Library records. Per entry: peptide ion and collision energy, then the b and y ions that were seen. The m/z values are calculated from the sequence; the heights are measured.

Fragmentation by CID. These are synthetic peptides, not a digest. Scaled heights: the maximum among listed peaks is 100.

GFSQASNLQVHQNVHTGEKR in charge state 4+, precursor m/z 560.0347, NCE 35
(606.6503, 100) [y16+++] | (583.6203, 95) [b16+++] | (649.3365, 36) [y17+++] | (491.2249, 13) [b5+] | (553.9606, 10) [y14+++] | (205.0972, 9) [b2+] |
(292.1292, 6) [b3+] | (402.5427, 6) [y10+++] | (515.9464, 5) [y13+++] | (303.2139, 5) [y2+] | (652.8445, 4) [y11++] | (420.1878, 3) [b4+] |
(435.5655, 3) [y11+++] | (909.4719, 2) [y16++] | (645.6417, 2) [b18+++] | (603.3104, 2) [y10++] | (590.3256, 2) [y5+] | (489.2780, 2) [y4+] |
(578.2569, 2) [b6+] | (773.4158, 1) [y13++] | (716.8738, 1) [y12++] | (873.9534, 1) [y15++] | (534.7809, 1) [y9++] | (175.1190, 1) [y1+] |
(688.3400, 1) [b19+++] | (245.1426, 1) [y4++] | (727.3701, 1) [y19+++] | (727.3846, 1) [y6+] | (805.3839, 1) [b8+] | (276.1559, 1) [y7+++] |
(973.5012, 1) [y17++] | (692.2998, 1) [b7+] | (314.1702, 1) [y8+++] | (432.2565, 1) [y3+] | (364.1959, 1) [y6++] | (413.7301, 1) [y7++] |
(1032.5109, 1) [b10+] | (755.8735, 1) [b14++] | (197.4467, 1) [y5+++] | (243.1330, 1) [y6+++] | (706.3393, 1) [b13++]

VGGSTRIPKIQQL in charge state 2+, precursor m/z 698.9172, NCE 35
(671.3835, 100) [b7+] | (1009.6153, 72) [b10+] | (726.4509, 54) [y6+] | (896.5312, 48) [b9+] | (1137.6738, 35) [b11+] | (633.3699, 34) [b12++] |
(558.2994, 32) [b6+] | (649.3830, 16) [y12++] | (505.3113, 11) [b10++] | (569.3406, 11) [b11++] | (620.8723, 10) [y11++] | (839.5349, 10) [y7+] |
(260.1605, 7) [y2+] | (768.4363, 6) [b8+] | (388.2191, 6) [y3+] | (629.3981, 5) [y5+] | (501.3031, 4) [y4+] | (995.6360, 3) [y8+] |
(592.3615, 2) [y10++] | (448.7693, 2) [b9++] | (1096.6837, 2) [y9+] | (498.3217, 2) [y8++] | (384.7218, 2) [b8++] | (548.8455, 2) [y9++] |
(402.1983, 1) [b5+] | (336.1954, 1) [b7++] | (420.2711, 1) [y7++] | (1297.7587, 1) [y12+] | (301.1506, 1) [b4+] | (1240.7372, 1) [y11+] |
(214.1186, 1) [b3+] | (1183.7157, 1) [y10+] | (1265.7324, 1) [b12+] | (279.6534, 1) [b6++]

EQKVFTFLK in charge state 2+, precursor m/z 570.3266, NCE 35
(655.3813, 100) [y5+] | (754.4498, 59) [y6+] | (497.2738, 51) [b8++] | (882.5447, 29) [y7+] | (508.3130, 21) [y4+] | (441.7760, 16) [y7++] |
(407.2653, 10) [y3+] | (485.2718, 9) [b4+] | (993.5404, 7) [b8+] | (260.1969, 6) [y2+] | (258.1085, 5) [b2+] | (880.4564, 3) [b7+] |
(632.3402, 2) [b5+] | (440.7318, 2) [b7++] | (733.3879, 2) [b6+] | (386.2034, 2) [b3+] | (243.1396, 1) [b4++] | (1010.6033, 1) [y8+] |
(367.1976, 1) [b6++] | (328.1943, 1) [y5++] | (377.7285, 1) [y6++]